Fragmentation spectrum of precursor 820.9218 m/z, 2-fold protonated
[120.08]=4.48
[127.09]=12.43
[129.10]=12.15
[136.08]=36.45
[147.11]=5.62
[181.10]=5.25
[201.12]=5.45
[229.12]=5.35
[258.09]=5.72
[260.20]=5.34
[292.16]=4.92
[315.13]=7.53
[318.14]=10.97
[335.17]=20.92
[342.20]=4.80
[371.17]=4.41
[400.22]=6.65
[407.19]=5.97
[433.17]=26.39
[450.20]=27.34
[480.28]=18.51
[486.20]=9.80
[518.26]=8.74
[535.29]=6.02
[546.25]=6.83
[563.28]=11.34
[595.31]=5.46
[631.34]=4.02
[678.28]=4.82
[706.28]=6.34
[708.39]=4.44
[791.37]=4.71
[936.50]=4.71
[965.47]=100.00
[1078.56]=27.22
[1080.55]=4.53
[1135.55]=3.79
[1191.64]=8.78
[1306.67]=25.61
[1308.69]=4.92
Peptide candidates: {"(carb)-YKDILPC(cam)LDGYLK": "very high, 99%"}
PTMs: carbamylation on the N-terminus and carbamidomethylation on C7 | Theoretical neutral mass: 1639.8280 Da | Intensity explained: 82% | Cleavages seen: 9 of 12 | Protein: DNA-dependent protein kinase catalytic subunit (PRKDC, P78527) | Location: 789-801 | Species: Homo sapiens | Neutral mass: 1639.829 Da
Assignments:
y1-H2O	129.10
Imm-Y	136.08
y1	147.11
DI-CO internal	201.12
DI internal	229.12
PC(cam) internal	258.09
y2	260.20
b2-NH3	318.14
b2	335.17
DIL internal	342.20
LPC(cam) internal	371.17
b3-NH3	433.17
b3	450.20
y4	480.28
PC(cam)LD internal	486.20
a4	535.29
b4-NH3	546.25
b4	563.28
y5	595.31
PC(cam)LDGY internal	706.28
y6	708.39
y8	965.47
y9	1078.56
y10	1191.64
y11	1306.67

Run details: The sample material stems from Homo sapiens. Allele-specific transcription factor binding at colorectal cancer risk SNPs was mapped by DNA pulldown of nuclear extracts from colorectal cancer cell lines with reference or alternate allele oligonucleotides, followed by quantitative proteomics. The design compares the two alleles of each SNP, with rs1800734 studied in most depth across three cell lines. Ion dissociation was performed by HCD.